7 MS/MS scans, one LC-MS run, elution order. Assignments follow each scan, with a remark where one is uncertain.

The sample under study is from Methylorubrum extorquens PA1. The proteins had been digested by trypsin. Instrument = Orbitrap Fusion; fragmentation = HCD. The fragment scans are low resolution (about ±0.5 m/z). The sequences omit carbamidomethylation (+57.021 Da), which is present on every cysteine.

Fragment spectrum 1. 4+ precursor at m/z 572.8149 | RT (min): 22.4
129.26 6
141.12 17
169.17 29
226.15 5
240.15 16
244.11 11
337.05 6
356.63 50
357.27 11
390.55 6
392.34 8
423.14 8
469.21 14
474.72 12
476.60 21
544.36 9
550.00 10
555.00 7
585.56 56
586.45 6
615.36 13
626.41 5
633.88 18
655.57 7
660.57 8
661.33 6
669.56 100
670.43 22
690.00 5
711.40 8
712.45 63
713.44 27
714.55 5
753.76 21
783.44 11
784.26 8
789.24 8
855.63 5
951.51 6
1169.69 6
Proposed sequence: KKLEQQGSAGAAPAPAAPAASAAPK
Reliability: good
Lower-ranked matches: n/a
Annotated peaks:
129.26 6 b2 2+
141.12 17 unassigned
169.17 29 unassigned
226.15 5 y2-H2O
240.15 16 b2-NH3
244.11 11 y2
337.05 6 unassigned
356.63 50 y8 2+
357.27 11 unassigned
390.55 6 unassigned
392.34 8 y9 2+
423.14 8 b13 3+
469.21 14 unassigned
474.72 12 unassigned
476.60 21 unassigned
544.36 9 y6
550.00 10 b11 2+
555.00 7 unassigned
585.56 56 b12 2+
586.45 6 unassigned
615.36 13 y7
626.41 5 unassigned
633.88 18 b13 2+
655.57 7 unassigned
660.57 8 unassigned
661.33 6 unassigned
669.56 100 b14 2+
670.43 22 unassigned
690.00 5 unassigned
711.40 8 unassigned
712.45 63 y8
713.44 27 y8 13C
714.55 5 unassigned
753.76 21 b16 2+
783.44 11 y9
784.26 8 unassigned
789.24 8 b17 2+
855.63 5 unassigned
951.51 6 y11
1169.69 6 b12

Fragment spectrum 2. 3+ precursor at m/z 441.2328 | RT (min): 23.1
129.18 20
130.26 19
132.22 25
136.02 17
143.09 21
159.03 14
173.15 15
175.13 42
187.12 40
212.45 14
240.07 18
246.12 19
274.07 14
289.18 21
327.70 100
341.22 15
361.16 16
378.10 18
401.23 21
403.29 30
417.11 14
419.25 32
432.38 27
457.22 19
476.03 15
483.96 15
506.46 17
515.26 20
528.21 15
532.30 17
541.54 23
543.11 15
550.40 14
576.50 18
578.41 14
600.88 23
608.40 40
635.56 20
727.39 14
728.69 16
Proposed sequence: AGKGGTASGEAFLR
Reliability: fair
Lower-ranked matches: WRGFKDVADAR via the M+1 peak (speculative)
The fragments do not clearly separate these candidates.
Annotated peaks (first sequence):
129.18 20 b2
130.26 19 unassigned
132.22 25 unassigned
136.02 17 unassigned
143.09 21 unassigned
159.03 14 unassigned
173.15 15 unassigned
175.13 42 y1
187.12 40 unassigned
212.45 14 unassigned
240.07 18 unassigned
246.12 19 unassigned
274.07 14 unassigned
289.18 21 unassigned
327.70 100 unassigned
341.22 15 unassigned
361.16 16 unassigned
378.10 18 unassigned
401.23 21 unassigned
403.29 30 unassigned
417.11 14 unassigned
419.25 32 unassigned
432.38 27 unassigned
457.22 19 unassigned
476.03 15 unassigned
483.96 15 unassigned
506.46 17 y4
515.26 20 unassigned
528.21 15 unassigned
532.30 17 unassigned
541.54 23 unassigned
543.11 15 unassigned
550.40 14 unassigned
576.50 18 unassigned
578.41 14 unassigned
600.88 23 unassigned
608.40 40 unassigned
635.56 20 y5
727.39 14 unassigned
728.69 16 unassigned

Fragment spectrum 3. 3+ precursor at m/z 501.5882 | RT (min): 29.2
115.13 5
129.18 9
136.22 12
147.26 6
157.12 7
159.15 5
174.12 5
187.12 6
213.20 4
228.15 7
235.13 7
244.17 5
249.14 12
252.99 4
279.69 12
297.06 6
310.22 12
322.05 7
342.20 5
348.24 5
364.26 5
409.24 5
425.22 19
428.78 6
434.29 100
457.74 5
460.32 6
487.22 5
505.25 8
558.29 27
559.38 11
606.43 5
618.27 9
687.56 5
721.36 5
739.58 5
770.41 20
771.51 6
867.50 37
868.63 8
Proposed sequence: GGSSAYIPPDPAKDK
Reliability: good
Lower-ranked matches: n/a
Annotated peaks:
115.13 5 b2
129.18 9 y1-H2O
136.22 12 Imm-Y
147.26 6 y1
157.12 7 unassigned
159.15 5 unassigned
174.12 5 a3
187.12 6 unassigned
213.20 4 unassigned
228.15 7 unassigned
235.13 7 unassigned
244.17 5 y2-H2O
249.14 12 unassigned
252.99 4 unassigned
279.69 12 y5 2+
297.06 6 unassigned
310.22 12 unassigned
322.05 7 unassigned
342.20 5 b5-H2O
348.24 5 unassigned
364.26 5 unassigned
409.24 5 unassigned
425.22 19 y8-H2O 2+
428.78 6 unassigned
434.29 100 y8 2+
457.74 5 unassigned
460.32 6 unassigned
487.22 5 unassigned
505.25 8 b6-H2O
558.29 27 y5
559.38 11 y5 13C
606.43 5 unassigned
618.27 9 b7-H2O
687.56 5 unassigned
721.36 5 unassigned
739.58 5 unassigned
770.41 20 y7
771.51 6 y7 13C
867.50 37 y8
868.63 8 y8 13C

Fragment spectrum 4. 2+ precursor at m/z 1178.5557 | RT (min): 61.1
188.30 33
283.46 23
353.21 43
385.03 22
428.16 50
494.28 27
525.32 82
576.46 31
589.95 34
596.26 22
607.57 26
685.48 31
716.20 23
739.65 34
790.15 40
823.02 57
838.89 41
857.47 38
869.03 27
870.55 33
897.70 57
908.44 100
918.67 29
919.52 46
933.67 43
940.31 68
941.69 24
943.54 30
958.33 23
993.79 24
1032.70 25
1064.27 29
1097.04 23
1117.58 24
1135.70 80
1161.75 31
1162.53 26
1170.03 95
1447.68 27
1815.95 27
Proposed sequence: SPWGIPANYREMEGSGVNTYK
Reliability: good
Lower-ranked matches: n/a
Annotated peaks:
188.30 33 unassigned
283.46 23 unassigned
353.21 43 b3-H2O
385.03 22 unassigned
428.16 50 b4
494.28 27 unassigned
525.32 82 y4
576.46 31 unassigned
589.95 34 unassigned
596.26 22 unassigned
607.57 26 unassigned
685.48 31 unassigned
716.20 23 unassigned
739.65 34 unassigned
790.15 40 unassigned
823.02 57 unassigned
838.89 41 unassigned
857.47 38 unassigned
869.03 27 unassigned
870.55 33 unassigned
897.70 57 unassigned
908.44 100 y16 2+
918.67 29 unassigned
919.52 46 unassigned
933.67 43 unassigned
940.31 68 unassigned
941.69 24 unassigned
943.54 30 unassigned
958.33 23 a9
993.79 24 y18 2+
1032.70 25 unassigned
1064.27 29 unassigned
1097.04 23 unassigned
1117.58 24 unassigned
1135.70 80 unassigned
1161.75 31 unassigned
1162.53 26 unassigned
1170.03 95 unassigned
1447.68 27 unassigned
1815.95 27 y16

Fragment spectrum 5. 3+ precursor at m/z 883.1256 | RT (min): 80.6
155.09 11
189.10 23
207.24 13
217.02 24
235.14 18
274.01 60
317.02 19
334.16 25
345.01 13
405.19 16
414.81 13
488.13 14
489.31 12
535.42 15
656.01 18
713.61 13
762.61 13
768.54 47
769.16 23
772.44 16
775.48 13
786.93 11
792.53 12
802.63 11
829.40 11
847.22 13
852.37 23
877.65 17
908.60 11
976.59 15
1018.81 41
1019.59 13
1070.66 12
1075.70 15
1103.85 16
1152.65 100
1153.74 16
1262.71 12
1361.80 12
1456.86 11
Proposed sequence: SEGAPGLGYIVFEEEGGALTGKGPIAK
Reliability: good
Lower-ranked matches: n/a
Annotated peaks:
155.09 11 unassigned
189.10 23 a2
207.24 13 unassigned
217.02 24 b2
235.14 18 unassigned
274.01 60 b3
317.02 19 unassigned
334.16 25 unassigned
345.01 13 b4
405.19 16 unassigned
414.81 13 unassigned
488.13 14 unassigned
489.31 12 unassigned
535.42 15 y12 2+ or y16 3+
656.01 18 unassigned
713.61 13 unassigned
762.61 13 unassigned
768.54 47 y23 3+
769.16 23 unassigned
772.44 16 unassigned
775.48 13 unassigned
786.93 11 unassigned
792.53 12 unassigned
802.63 11 y16 2+
829.40 11 unassigned
847.22 13 b17 2+
852.37 23 y17 2+
877.65 17 unassigned
908.60 11 y18 2+
976.59 15 unassigned
1018.81 41 y20 2+
1019.59 13 unassigned
1070.66 12 unassigned
1075.70 15 unassigned
1103.85 16 y22 2+
1152.65 100 unassigned
1153.74 16 unassigned
1262.71 12 unassigned
1361.80 12 unassigned
1456.86 11 y15

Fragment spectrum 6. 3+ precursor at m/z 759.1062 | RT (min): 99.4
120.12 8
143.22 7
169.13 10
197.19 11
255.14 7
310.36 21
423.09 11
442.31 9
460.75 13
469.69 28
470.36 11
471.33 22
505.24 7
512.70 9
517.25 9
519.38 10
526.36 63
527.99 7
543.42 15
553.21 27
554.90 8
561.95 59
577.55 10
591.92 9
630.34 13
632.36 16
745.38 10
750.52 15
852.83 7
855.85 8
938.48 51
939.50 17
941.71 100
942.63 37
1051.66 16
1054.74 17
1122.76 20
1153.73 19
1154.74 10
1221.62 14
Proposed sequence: HGLNTGTSLGLAVIPVIIGDSLK
Reliability: good
Lower-ranked matches: n/a
Annotated peaks:
120.12 8 unassigned
143.22 7 unassigned
169.13 10 unassigned
197.19 11 unassigned
255.14 7 unassigned
310.36 21 unassigned
423.09 11 y8 2+
442.31 9 unassigned
460.75 13 unassigned
469.69 28 b10 2+
470.36 11 unassigned
471.33 22 y9 2+
505.24 7 b5-H2O
512.70 9 unassigned
517.25 9 b11-H2O 2+
519.38 10 y5
526.36 63 b11 2+
527.99 7 y10 2+
543.42 15 unassigned
553.21 27 unassigned
554.90 8 unassigned
561.95 59 b12 2+
577.55 10 y11 2+
591.92 9 unassigned
630.34 13 unassigned
632.36 16 y6
745.38 10 y7
750.52 15 b8-H2O
852.83 7 unassigned
855.85 8 unassigned
938.48 51 b10
939.50 17 b10 13C
941.71 100 y9
942.63 37 y9 13C
1051.66 16 b11
1054.74 17 y10
1122.76 20 b12
1153.73 19 y11
1154.74 10 y11 13C
1221.62 14 b13

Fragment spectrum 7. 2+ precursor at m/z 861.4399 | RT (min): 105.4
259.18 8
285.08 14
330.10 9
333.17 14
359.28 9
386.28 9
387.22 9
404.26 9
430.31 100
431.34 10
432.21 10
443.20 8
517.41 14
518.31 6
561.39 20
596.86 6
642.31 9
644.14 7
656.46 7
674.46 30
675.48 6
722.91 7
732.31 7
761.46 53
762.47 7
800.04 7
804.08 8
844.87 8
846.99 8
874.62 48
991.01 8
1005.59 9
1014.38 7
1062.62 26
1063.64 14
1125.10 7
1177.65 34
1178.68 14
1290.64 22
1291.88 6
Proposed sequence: AGVGFLDGMLSLMPSAR
Reliability: firm
Lower-ranked matches: n/a
Annotated peaks:
259.18 8 unassigned
285.08 14 b4
330.10 9 unassigned
333.17 14 y3
359.28 9 unassigned
386.28 9 unassigned
387.22 9 unassigned
404.26 9 a5
430.31 100 y4
431.34 10 y4 13C
432.21 10 b5
443.20 8 unassigned
517.41 14 a6
518.31 6 unassigned
561.39 20 y5
596.86 6 unassigned
642.31 9 b7-H2O
644.14 7 unassigned
656.46 7 y6-H2O
674.46 30 y6
675.48 6 y6 13C
722.91 7 unassigned
732.31 7 unassigned
761.46 53 y7
762.47 7 y7 13C
800.04 7 unassigned
804.08 8 unassigned
844.87 8 unassigned
846.99 8 unassigned
874.62 48 y8
991.01 8 unassigned
1005.59 9 y9
1014.38 7 unassigned
1062.62 26 y10
1063.64 14 y10 13C
1125.10 7 unassigned
1177.65 34 y11
1178.68 14 y11 13C
1290.64 22 y12
1291.88 6 unassigned